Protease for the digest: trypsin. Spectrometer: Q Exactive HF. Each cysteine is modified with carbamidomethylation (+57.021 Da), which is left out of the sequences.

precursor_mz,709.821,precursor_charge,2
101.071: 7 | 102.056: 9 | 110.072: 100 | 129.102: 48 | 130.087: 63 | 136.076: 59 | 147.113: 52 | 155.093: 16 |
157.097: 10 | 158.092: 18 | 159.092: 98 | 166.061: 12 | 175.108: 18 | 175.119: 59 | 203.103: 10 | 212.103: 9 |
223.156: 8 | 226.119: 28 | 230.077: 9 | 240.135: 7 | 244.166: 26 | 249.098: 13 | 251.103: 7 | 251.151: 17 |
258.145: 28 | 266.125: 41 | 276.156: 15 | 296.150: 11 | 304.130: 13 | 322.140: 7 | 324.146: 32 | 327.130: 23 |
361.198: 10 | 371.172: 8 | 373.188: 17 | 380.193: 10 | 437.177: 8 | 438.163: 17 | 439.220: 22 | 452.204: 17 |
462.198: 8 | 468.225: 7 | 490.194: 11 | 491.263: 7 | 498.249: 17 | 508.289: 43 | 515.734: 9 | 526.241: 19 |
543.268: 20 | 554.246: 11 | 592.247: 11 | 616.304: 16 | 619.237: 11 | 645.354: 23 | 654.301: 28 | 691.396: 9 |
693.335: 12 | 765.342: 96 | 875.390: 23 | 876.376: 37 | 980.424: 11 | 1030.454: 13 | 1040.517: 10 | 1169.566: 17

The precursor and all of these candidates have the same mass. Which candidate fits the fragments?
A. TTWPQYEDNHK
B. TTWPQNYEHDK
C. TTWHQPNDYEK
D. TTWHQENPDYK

Answer: C

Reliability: firm, 99%
Assignments: {"imm(H)": 110.072, "imm(W)": 159.092, "y6+": 765.342, "y1-NH3+": 130.087, "imm(Y)": 136.076, "y1+": 147.113, "y1-H2O+": 129.102, "int. HQ": 266.125, "y7-NH3+": 876.376, "int. WH": 324.146, "int. QP": 226.119, "b5+": 654.301, "y2-H2O+": 258.145, "int. PND": 327.130, "y7-H2O+": 875.390, "y3+": 439.220, "b4+": 526.241, "a2+": 175.108, "int. WHQ": 452.204, "a4+": 498.249, "y2+": 276.156, "y8+": 1030.454, "y4+": 554.246, "int. PNDY": 490.194, "int. PNDYE": 619.237, "b8+": 980.424, "int. WH-CO": 296.150, "b2+": 203.103, "y8++": 515.734, "imm(E)": 102.056, "int. PN": 212.103, "int. ND": 230.077, "b3-H2O+": 371.172, "imm(Q)": 101.071}